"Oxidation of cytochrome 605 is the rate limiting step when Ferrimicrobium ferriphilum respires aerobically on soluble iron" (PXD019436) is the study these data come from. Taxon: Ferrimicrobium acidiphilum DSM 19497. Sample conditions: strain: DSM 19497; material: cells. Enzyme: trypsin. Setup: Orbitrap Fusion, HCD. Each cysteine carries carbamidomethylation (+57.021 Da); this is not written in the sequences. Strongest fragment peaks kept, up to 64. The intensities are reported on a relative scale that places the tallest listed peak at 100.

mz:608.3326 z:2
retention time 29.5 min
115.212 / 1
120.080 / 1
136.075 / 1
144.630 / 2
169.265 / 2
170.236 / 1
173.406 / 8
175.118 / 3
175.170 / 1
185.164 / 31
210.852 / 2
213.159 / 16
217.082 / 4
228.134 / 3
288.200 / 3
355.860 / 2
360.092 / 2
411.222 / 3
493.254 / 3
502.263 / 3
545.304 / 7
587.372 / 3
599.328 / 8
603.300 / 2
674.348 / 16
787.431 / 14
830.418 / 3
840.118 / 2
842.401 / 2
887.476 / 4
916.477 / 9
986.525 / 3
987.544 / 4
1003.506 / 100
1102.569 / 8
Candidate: IVSELEEQLR (confidence 0.99)
Mods: none
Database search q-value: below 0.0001
Fragment ions:
mz,ion
175.118,y1
288.200,y2
545.304,y4
674.348,y5
787.431,y6
916.477,y7
1003.506,y8
502.263,y8²⁺
1102.569,y9
213.159,b2
493.254,y8-H2O²⁺
411.222,b4-H2O
185.164,a2
599.328,parent-H2O²⁺
217.082,SE internal